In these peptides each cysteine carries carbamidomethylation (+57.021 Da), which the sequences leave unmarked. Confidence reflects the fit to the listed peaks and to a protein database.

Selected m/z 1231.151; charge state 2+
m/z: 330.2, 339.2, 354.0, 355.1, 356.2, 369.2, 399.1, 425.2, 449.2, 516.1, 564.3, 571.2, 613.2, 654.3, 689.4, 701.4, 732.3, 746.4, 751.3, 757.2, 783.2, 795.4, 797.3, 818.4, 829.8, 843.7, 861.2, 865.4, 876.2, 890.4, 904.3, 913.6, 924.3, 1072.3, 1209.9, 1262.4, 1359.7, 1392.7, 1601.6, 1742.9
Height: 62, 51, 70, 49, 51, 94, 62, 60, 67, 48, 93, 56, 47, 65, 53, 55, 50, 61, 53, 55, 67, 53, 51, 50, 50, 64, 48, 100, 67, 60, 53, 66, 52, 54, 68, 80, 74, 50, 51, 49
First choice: SFQQDLGLVDTGVATIDTLQALR (confidence 0.60)
Ion assignments: 843.7 -> y(16)++ | 701.4 -> y(6) | 1742.9 -> y(17)

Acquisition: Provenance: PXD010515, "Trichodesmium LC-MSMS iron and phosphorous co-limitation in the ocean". The origin of the sample is Trichodesmium erythraeum IMS101. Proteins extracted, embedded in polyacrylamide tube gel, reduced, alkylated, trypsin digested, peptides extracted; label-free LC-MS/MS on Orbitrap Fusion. Sample conditions: strain: IMS101. Proteins were subjected to digestion with trypsin. The data come from Orbitrap Fusion. Low-resolution MS/MS; allow 0.5 m/z on fragment masses.